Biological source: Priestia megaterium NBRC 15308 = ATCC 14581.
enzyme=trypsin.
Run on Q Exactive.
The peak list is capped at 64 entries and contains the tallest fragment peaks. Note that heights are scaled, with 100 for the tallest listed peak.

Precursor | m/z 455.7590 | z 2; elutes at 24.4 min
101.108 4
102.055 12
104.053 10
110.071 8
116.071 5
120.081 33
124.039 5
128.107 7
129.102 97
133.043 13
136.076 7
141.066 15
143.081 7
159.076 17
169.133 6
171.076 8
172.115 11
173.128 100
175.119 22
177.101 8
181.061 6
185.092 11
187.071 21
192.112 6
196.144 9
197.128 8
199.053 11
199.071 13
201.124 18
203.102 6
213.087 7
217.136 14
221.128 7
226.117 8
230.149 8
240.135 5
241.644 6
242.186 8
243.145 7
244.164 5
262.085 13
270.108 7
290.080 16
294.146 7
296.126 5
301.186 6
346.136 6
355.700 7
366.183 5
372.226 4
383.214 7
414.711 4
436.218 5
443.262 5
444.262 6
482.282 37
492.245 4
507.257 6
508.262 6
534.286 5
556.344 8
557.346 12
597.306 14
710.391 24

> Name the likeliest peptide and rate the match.
SILDVHAR (prob. 0.98)

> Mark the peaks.
110.071 (imm. H), 173.128 (a2), 175.119 (y1), 201.124 (b2), 241.644 (y4^2+), 355.700 (y6^2+), 366.183 (y3-17), 383.214 (y3), 482.282 (y4), 597.306 (y5), 710.391 (y6)

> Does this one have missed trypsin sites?
No.

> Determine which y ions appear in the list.
y1, y3, y4, y5 and y6.

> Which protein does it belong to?
Transposase (BG04_5986, A0A0B6AGH5), residues 62 to 69.

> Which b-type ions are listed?
b2.